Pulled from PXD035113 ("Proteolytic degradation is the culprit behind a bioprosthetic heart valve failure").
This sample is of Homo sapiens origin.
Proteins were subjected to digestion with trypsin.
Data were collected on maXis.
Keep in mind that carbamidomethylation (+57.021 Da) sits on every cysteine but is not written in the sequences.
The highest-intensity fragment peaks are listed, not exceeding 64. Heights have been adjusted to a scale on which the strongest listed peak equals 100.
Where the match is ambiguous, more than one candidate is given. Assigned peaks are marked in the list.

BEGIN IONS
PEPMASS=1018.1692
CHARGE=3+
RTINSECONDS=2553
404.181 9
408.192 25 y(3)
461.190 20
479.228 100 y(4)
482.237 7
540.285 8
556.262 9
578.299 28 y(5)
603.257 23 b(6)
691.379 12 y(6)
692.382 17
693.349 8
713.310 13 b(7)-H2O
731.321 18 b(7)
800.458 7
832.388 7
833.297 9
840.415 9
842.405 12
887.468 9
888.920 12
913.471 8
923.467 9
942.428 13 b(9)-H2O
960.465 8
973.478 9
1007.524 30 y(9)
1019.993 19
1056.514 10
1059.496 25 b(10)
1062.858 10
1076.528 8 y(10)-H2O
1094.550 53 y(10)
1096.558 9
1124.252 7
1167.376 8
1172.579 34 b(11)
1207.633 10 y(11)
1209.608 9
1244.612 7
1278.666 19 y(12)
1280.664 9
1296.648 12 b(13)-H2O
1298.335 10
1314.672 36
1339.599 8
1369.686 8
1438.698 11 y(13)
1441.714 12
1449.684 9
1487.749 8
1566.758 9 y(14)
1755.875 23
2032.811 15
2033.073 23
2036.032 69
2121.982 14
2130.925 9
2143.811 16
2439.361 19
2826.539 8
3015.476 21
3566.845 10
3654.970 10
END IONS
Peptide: TEDSGLQTQVIAAATQCALSTSQLVACTK
Posterior probability: 0.99
Modified residues: only the fixed ones | Theoretical neutral mass: 3051.4853 Da | Precursor mass error: +0.2 ppm | Bonds covered: 14 of 28 | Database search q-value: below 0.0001 | Protein: Talin-1 (TLN1, Q9Y490) | Location: 693-721 | Species: Homo sapiens | Order not shown by the fragments: T1-L6, T8-V10, A12-T15, T21-Q23, C27-K29